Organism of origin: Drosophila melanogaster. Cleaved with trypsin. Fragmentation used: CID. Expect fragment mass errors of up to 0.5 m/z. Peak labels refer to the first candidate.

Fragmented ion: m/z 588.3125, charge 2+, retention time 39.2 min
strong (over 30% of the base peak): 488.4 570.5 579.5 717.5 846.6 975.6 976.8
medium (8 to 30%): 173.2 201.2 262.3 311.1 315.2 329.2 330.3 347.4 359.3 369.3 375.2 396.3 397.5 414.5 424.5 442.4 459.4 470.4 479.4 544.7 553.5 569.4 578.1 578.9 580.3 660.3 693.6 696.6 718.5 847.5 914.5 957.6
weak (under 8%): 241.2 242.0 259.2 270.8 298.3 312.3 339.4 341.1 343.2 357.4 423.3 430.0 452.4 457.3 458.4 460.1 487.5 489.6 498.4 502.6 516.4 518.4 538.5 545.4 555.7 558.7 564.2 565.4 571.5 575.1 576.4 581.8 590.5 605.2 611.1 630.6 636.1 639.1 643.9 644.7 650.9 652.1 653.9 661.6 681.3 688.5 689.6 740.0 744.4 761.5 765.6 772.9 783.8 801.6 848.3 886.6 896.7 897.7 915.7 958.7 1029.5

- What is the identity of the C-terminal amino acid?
  Lysine (K)

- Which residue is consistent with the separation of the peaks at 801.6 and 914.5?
  The gap amounts to 112.9; the matching residue is leucine or isoleucine (L/I) at residue mass 113.1.

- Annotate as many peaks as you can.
  262.3 → y2 +DK
375.2 → y3 +L
488.4 → y4 +L
717.5 → y7 +GAT
359.3 → y7(2+)
846.6 → y8 +E
975.6 → y9 +E
201.2 → b2 +SL
330.3 → b3 +E
459.4 → b4 +E
516.4 → b5 +G
688.5 → b7 +AT
801.6 → b8 +L
914.5 → b9 +L
357.4 → y3-H2O
470.4 → y4-H2O
957.6 → y9-H2O
498.4 → b5-H2O
569.4 → b6-H2O
173.2 → a2
886.6 → a9
579.5 → precursor-H2O(2+)
718.5 → y7 iso1
847.5 → y8 iso1
976.8 → y9 iso1

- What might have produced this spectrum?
  SLEEGATLLDK - 99%

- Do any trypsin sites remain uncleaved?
  None.

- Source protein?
  Vitellogenin-2 (Yp2, P02844), residues 67 to 77.